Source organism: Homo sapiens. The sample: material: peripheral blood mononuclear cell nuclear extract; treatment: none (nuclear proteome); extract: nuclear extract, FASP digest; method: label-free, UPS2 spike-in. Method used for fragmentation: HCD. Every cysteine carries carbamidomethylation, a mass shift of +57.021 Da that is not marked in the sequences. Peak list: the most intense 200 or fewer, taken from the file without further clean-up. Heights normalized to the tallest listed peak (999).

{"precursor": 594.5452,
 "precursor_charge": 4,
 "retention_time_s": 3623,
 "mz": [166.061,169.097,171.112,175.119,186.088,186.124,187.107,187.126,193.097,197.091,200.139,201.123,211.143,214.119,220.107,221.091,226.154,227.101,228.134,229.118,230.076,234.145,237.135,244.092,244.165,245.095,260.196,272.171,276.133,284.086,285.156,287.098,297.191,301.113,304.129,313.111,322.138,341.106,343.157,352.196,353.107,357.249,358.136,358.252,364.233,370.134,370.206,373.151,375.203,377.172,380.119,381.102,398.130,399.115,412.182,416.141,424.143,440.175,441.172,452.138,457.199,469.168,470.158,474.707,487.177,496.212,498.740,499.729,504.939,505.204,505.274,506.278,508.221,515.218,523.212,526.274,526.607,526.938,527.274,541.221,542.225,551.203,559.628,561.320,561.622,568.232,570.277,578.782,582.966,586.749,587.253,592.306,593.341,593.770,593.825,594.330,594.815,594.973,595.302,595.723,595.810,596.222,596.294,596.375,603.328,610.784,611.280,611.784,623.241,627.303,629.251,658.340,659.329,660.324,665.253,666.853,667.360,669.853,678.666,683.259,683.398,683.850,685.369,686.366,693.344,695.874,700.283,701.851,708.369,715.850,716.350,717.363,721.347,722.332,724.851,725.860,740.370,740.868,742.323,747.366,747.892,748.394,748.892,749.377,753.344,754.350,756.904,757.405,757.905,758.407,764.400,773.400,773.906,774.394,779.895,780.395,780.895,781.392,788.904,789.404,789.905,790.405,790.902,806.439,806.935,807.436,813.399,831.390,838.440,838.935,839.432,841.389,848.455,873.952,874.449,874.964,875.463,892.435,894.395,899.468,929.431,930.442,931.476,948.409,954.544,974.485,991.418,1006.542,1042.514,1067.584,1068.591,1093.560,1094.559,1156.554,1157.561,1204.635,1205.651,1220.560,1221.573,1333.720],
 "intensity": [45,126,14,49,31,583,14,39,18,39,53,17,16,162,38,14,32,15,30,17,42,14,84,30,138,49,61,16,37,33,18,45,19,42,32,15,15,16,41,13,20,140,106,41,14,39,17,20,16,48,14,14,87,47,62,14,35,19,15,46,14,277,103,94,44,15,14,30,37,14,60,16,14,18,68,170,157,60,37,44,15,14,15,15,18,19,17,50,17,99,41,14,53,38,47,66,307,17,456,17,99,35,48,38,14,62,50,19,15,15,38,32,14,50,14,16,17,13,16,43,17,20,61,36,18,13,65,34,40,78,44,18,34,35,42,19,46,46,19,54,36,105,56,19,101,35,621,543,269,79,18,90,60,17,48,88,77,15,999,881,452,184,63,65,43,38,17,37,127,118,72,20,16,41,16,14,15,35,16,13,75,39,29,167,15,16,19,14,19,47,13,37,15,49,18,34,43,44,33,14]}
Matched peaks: y(2) +LK at 260.20, y(3) +P at 357.25, y(6) +PTQ at 683.40, y(9) +NNR at 1067.58, y(10) +H at 1204.64, y(11)++ +Q at 666.85, y(12)++ +M(+15.99) at 740.37, y(13)++ +P at 788.90, y(13)+++ at 526.27, y(14)++ +V at 838.44, y(15)++ +A at 873.95, y(15)+++ at 582.97, y(17)+++ +DN at 659.33, y(19)+++ +EG at 721.35, b(2) +NV at 214.12, b(3) +E at 343.16, b(6) +GDN at 629.25, b(7) +A at 700.28, y(11)-NH3++ at 658.34, y(13)-CH4SO++ at 756.90, y(13)-H2O++ at 779.90, y(13)-NH3++ at 780.40, y(14)-CH4SO++ at 806.44, b(2)-NH3 at 197.09, b(7)-NH3 at 683.26, a(2) at 186.12, int. NAV at 285.16, int. GDN at 287.10, int. DNA at 301.11, int. GDNA at 358.14, int. PM(+15.99)Q at 373.15, int. EGDN at 416.14, a(2) isotope at 187.13, y(3) isotope at 358.25, y(13)+++ isotope at 526.61, y(13)+++ 2nd isotope at 526.94, y(13)+++ 3rd isotope at 527.27, y(11)++ isotope at 667.36, y(12)++ isotope at 740.87, y(13)-CH4SO++ isotope at 757.41, y(13)-CH4SO++ 2nd isotope at 757.91, y(13)-CH4SO++ 3rd isotope at 758.41, y(13)-NH3++ isotope at 780.90, y(13)-NH3++ 2nd isotope at 781.39, y(13)++ isotope at 789.40, y(13)++ 2nd isotope at 789.91, y(13)++ 3rd isotope at 790.41, y(14)-CH4SO++ isotope at 806.94, y(14)-CH4SO++ 2nd isotope at 807.44, y(14)++ isotope at 838.94, y(14)++ 2nd isotope at 839.43, y(15)++ isotope at 874.45, y(9) isotope at 1068.59
Peptide: NVEGDNAVPM(+15.99)QHNNRPTQPLK
Est. probability: 99%
Intensity explained: 53%
Bonds covered: 13 of 20
Measured neutral mass: 2374.152 Da
Residues whose order the peaks leave open: N1-V2, D5-N6, N13-R15, P16-Q18, L20-K21